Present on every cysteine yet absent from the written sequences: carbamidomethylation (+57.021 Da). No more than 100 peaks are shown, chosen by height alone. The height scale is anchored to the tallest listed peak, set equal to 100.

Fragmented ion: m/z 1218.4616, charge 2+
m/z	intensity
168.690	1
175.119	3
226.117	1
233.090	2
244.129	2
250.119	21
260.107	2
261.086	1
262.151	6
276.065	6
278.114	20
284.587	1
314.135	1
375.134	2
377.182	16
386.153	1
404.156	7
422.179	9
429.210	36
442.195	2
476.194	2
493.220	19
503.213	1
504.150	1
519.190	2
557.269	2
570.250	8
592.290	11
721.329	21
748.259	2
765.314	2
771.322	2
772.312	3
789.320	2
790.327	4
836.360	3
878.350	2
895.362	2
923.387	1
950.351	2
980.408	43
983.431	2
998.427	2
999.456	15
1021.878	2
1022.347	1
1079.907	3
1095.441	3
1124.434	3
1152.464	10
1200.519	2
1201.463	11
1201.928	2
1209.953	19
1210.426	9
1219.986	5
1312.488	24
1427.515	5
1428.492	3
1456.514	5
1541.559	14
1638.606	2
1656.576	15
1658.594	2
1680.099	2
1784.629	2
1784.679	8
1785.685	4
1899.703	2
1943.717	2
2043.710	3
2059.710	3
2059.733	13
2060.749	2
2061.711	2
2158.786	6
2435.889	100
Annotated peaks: 175.119 = y1 +R, 262.151 = y2 +S, 422.179 = y3 +C, 493.220 = y4 +A, 592.290 = y5 +V, 721.329 = y6 +E, 836.360 = y7 +D, 923.387 = y8 +S, 980.408 = y9 +G, 1095.441 = y10 +D, 1152.464 = y11 +G, 1312.488 = y12 +C, 1427.515 = y13 +D, 1541.559 = y14 +N, 1656.576 = y15 +D, 1784.679 = y16 +K, 1899.703 = y17 +D, 950.351 = y17^2+, 2059.733 = y18 +C, 2158.786 = y19 +V, 1079.907 = y19^2+, 278.114 = b2 +NY, 377.182 = b3 +V, 895.362 = b7, 1124.434 = b9 +ND, 1456.514 = b12 +CGD, 1943.717 = b17, 476.194 = y4-NH3, 260.107 = b2-H2O, 261.086 = b2-NH3, 748.259 = b13-H2O^2+, 250.119 = a2, 1209.953 = p-NH3^2+, 244.129 = internal DK, 276.065 = internal CD, 375.134 = internal VCD, 519.190 = internal CDKD, 1785.685 = y16 13C, 2060.749 = y18 13C
Proposed peptide: NYVCDKDNDCGDGSDEVACSR
Match confidence: 99%
Alternatives: none found
PTMs: only the fixed ones
Mass error: +1.1 ppm
Intensity explained: 57%
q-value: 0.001
Observed mass: 2434.909 Da

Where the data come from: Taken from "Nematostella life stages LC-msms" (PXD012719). Sampled organism(s): Nematostella vectensis. Digest: trypsin. Run on Q Exactive. Fragments with a clear isotope pattern were recalculated as singly charged ions.